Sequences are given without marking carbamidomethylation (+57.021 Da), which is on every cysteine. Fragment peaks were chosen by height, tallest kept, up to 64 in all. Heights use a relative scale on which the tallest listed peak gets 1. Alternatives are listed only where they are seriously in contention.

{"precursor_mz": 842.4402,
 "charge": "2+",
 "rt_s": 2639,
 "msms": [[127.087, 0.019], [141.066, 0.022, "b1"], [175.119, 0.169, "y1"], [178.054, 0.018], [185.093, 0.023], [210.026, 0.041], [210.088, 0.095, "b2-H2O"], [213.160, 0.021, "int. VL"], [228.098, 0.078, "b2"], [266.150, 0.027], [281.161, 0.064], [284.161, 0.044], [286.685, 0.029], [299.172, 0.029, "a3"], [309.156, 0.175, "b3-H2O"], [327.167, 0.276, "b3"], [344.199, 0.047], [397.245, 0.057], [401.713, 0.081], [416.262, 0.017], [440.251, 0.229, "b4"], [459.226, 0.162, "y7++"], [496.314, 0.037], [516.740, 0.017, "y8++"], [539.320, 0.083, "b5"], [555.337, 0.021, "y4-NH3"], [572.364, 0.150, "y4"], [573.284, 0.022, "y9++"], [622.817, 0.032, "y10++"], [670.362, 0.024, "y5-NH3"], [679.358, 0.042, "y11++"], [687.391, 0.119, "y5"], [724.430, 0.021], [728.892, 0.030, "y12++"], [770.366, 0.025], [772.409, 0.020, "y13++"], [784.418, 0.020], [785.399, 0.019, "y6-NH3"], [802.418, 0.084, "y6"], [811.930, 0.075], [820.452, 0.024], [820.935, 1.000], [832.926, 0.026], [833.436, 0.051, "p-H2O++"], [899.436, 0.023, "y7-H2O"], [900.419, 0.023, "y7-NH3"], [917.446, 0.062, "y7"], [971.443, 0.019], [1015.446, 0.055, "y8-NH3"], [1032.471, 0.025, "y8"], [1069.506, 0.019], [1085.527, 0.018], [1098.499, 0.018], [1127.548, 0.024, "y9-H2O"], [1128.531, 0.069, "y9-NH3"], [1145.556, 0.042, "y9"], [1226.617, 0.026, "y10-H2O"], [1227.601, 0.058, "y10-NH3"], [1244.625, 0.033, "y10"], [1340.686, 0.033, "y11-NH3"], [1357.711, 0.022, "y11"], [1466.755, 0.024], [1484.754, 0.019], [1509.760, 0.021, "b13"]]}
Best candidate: [+43.0058]-PSVLVIDDDDQIRR
Confidence: 90%
Monoisotopic mass: 1682.8588 Da; Matched intensity: 58%; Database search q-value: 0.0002; Protein match: Signal transduction response regulator, receiver domain (NITINOP_1102, A0A0S4KRW6); Measured neutral mass: 1682.866 Da; Order not fixed by the main ion series: Q11-R13

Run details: The sample derives from Candidatus Nitrospira inopinata. The peptides come from proteins digested with trypsin. The instrument in this experiment was Q Exactive HF; ions were fragmented by HCD.